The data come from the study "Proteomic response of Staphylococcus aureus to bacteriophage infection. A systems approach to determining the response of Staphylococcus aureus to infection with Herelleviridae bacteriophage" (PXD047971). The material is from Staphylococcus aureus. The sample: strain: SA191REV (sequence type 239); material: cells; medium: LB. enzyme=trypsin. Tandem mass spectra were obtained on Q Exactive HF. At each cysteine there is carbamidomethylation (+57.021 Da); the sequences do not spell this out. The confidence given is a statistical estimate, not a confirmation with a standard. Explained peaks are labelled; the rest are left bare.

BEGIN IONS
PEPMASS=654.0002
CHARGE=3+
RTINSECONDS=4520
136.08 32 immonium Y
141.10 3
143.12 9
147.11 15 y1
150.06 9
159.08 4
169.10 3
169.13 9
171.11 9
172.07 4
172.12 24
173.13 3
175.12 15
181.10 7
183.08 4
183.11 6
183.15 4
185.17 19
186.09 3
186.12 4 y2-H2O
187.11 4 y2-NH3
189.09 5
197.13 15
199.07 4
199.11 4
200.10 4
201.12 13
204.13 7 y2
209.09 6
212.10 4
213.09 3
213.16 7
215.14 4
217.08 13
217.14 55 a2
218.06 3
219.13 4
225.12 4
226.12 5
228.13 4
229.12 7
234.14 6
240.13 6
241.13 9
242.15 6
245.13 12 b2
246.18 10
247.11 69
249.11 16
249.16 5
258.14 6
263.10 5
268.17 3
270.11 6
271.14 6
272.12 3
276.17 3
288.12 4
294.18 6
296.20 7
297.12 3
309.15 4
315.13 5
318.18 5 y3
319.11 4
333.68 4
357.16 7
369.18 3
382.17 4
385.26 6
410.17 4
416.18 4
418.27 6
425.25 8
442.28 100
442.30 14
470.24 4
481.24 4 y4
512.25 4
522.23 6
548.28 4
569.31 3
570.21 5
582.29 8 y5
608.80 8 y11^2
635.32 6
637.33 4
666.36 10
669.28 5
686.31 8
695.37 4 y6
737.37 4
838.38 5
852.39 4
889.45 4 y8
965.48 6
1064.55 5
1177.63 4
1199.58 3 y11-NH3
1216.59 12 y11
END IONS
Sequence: MILGLSEPTEGHITYNGK
P(correct): 99%
Chemical formula: C86H138N22O28S
Mass error: +0.8 ppm
Intensity explained: 20%
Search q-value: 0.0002
Looks chimeric with: LVEAGVDVLVIDTAHGHSK, 3+, precursor 654.02. Ions: b2 = 213.16, y2 = 234.14, y7 = 737.37, y8 = 852.39, y9 = 965.48, y10 = 1064.55, y11 = 1177.63